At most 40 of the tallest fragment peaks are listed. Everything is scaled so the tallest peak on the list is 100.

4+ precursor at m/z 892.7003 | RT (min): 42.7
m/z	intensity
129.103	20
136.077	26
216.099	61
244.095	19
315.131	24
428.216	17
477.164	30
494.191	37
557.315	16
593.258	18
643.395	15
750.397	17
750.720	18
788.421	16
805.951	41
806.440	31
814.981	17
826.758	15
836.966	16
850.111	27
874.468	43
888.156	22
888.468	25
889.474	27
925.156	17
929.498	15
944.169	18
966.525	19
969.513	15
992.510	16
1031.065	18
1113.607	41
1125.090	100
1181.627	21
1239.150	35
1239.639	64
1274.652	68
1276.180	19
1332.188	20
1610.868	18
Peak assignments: [(643.395, "y6"), (1113.607, "y10"), (557.315, "y10++"), (1610.868, "y15"), (805.951, "y15++"), (874.468, "y16++"), (966.525, "y18++"), (1031.065, "y19++"), (1125.090, "y21++"), (750.397, "y21+++"), (1181.627, "y22++"), (1239.150, "y23++"), (1274.652, "y24++"), (850.111, "y24+++"), (992.510, "y28+++"), (216.099, "b2"), (494.191, "b4"), (593.258, "b5"), (477.164, "b4-NH3"), (244.095, "int(DQ)"), (315.131, "int(ADQ)"), (428.216, "int(ADQL)"), (136.077, "imm(Y)")]
Candidate: TNYDVADQLADIGMEAIHPNASKPLEMAGINLR (90%)
Mods: none
Calculated monoisotopic mass: 3566.7498 Da
Error: +6.3 ppm
Bond coverage: 13 of 32
Stretches of unproven order: T1-N2, Y3-D4, A6-L9, G13-M14, A16-I17, P19-K23, P24-M27, A28-R33

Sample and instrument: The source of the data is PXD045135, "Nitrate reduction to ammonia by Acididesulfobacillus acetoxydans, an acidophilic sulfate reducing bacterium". The sample originates from Acididesulfobacillus acetoxydans. Sample details: strain: DSM 29876; material: cells; medium: anoxic basal medium with glycerol and yeast extract; time: mid-exponential phase; treatment: sulfate as electron acceptor (20 mM sulfate). For digestion, trypsin was used. How were the spectra acquired? On Orbitrap Exploris 480, using HCD.